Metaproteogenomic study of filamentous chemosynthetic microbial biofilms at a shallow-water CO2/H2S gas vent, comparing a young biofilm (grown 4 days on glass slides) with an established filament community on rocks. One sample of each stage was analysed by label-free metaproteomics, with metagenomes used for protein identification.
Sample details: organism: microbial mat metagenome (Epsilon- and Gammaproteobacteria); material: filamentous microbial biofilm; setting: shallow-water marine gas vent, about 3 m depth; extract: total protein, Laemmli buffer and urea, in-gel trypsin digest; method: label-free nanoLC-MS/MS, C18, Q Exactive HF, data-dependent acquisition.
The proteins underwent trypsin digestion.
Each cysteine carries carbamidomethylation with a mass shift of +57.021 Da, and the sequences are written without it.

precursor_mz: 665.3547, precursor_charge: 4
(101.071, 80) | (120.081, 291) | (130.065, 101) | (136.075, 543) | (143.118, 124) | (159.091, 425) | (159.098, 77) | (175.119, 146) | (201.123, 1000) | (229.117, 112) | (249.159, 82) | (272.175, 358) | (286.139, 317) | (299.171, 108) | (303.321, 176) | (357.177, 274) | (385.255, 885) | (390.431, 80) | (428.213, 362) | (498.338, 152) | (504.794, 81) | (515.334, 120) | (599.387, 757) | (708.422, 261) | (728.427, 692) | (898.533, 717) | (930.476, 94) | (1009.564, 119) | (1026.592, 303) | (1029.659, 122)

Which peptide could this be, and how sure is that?
DLGAAPSPFNSWLYIQGLETLPLR (high, 99%)

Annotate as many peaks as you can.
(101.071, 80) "Q immonium" | (120.081, 291) "F immonium" | (130.065, 101) "none" | (136.075, 543) "Y immonium" | (143.118, 124) "none" | (159.091, 425) "W immonium" | (159.098, 77) "none" | (175.119, 146) "y1" | (201.123, 1000) "a2" | (229.117, 112) "b2" | (249.159, 82) "none" | (272.175, 358) "none" | (286.139, 317) "b3" | (299.171, 108) "int. IQG" | (303.321, 176) "none" | (357.177, 274) "b4" | (385.255, 885) "y3" | (390.431, 80) "none" | (428.213, 362) "b5" | (498.338, 152) "y4" | (504.794, 81) "y9-H2O²⁺" | (515.334, 120) "none" | (599.387, 757) "y5" | (708.422, 261) "none" | (728.427, 692) "y6" | (898.533, 717) "y8" | (930.476, 94) "none" | (1009.564, 119) "y9-NH3" | (1026.592, 303) "y9" | (1029.659, 122) "none"